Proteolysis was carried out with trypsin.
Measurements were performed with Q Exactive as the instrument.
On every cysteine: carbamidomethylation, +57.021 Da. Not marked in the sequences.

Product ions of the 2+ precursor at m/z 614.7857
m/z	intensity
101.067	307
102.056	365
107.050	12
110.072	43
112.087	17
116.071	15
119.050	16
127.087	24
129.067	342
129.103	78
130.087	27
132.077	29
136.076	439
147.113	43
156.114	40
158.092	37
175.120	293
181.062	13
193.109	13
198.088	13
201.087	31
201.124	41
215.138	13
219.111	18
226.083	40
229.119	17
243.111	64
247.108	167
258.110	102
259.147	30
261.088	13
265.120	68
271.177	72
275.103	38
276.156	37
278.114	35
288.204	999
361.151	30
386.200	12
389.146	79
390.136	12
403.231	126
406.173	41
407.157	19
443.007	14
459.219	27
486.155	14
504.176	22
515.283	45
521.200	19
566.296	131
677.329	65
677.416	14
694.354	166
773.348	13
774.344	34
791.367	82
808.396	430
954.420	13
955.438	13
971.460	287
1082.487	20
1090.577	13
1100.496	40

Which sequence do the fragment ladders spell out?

The neutral mass of the precursor (m/z 614.7857, 2+) is 1227.557 Da.

y series from the C-terminal end, starting value H2O + H+ (19.018):
y1 175.120: +156.102 = R
y2 288.204: +113.084 = L/I
y3 403.231: +115.027 = D
y4 566.296: +163.065 = Y
y5 694.354: +128.058 = Q
y6 808.396: +114.042 = N
y7 971.460: +163.064 = Y
y8 1100.496: +129.036 = E
From the last y ion to the intact peptide (MH+): 128.07 = perhaps Q, or A + G (order unknown)

b-ion series, N-terminus onward, starting at 1.007 (a proton):
b 129.067: +128.060 = perhaps Q, or A + G (order unknown)
b 258.110: +129.043 = E

The steps fix [128.060 Da]EYNQYDLR, where a mass stands for residues that they leave open. Read L as L or I.

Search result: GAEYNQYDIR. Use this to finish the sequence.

The gap of 128.060 is GA, calculated 128.059.
Whole peptide: calculated 1227.552 Da, measured 1227.557.

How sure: firm, 99%
Assignments: 102.056 immonium E, 112.087 immonium R-NH3, 129.067 b2, 136.076 immonium Y, 158.092 y1-NH3, 175.120 y1, 201.087 AE internal, 201.124 DI-CO internal, 229.119 DI internal, 243.111 NQ internal, 258.110 b3, 271.177 y2-NH3, 278.114 YN internal, 288.204 y2, 389.146 EYN-H2O internal, 403.231 y3, 406.173 YNQ internal, 407.157 EYN internal, 521.200 NQYD internal, 566.296 y4, 677.329 y5-NH3, 694.354 y5, 791.367 y6-NH3, 808.396 y6, 971.460 y7, 1082.487 y8-H2O, 1100.496 y8